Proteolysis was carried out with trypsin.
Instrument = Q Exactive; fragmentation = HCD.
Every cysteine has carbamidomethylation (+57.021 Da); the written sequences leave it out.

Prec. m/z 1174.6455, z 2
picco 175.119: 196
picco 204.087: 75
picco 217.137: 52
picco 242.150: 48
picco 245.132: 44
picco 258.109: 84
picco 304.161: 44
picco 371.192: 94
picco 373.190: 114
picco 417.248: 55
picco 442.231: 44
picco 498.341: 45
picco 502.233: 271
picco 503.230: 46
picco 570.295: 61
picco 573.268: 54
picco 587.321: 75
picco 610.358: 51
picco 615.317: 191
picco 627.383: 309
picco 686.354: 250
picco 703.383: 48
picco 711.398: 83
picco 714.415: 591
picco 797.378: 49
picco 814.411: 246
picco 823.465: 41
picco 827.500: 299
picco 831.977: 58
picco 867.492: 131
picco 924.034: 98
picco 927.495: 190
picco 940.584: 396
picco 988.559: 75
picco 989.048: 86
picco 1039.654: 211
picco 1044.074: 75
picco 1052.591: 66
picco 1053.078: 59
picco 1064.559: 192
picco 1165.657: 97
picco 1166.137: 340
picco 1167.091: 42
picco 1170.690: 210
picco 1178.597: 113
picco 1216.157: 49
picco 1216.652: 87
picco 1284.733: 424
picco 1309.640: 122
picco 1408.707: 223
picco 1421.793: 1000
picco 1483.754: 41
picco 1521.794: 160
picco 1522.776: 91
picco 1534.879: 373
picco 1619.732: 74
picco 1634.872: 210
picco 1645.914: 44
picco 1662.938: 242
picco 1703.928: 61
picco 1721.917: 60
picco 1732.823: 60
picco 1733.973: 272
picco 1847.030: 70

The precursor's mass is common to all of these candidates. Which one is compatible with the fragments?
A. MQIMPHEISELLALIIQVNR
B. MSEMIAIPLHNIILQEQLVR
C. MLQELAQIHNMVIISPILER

C, namely MLQELAQIHNMVIISPILER. b and y ions matched in the spectrum: 5 for A, 1 for B and 34 for C.

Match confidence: 99%
Identified fragments: 175.119 is y1, 217.137 is a2, 242.150 is int LQ, 245.132 is b2, 258.109 is int QE, 304.161 is y2, 371.192 is int LQE, 373.190 is b3, 417.248 is y3, 442.231 is int QELA, 502.233 is b4, 587.321 is a5, 610.358 is y5-17, 615.317 is b5, 627.383 is y5, 686.354 is b6, 711.398 is y12(2+), 714.415 is y6, 797.378 is b7-17, 814.411 is b7, 823.465 is y14-17(2+), 827.500 is y7, 831.977 is y14(2+), 867.492 is y15(2+), 924.034 is y16(2+), 927.495 is b8, 940.584 is y8, 988.559 is y17(2+), 1039.654 is y9, 1044.074 is y18-17(2+), 1052.591 is y18(2+), 1064.559 is b9, 1166.137 is precursor-17(2+), 1170.690 is y10, 1178.597 is b10, 1284.733 is y11, 1309.640 is b11, 1408.707 is b12, 1421.793 is y12, 1521.794 is b13, 1534.879 is y13, 1634.872 is b14, 1645.914 is y14-17, 1662.938 is y14, 1721.917 is b15, 1733.973 is y15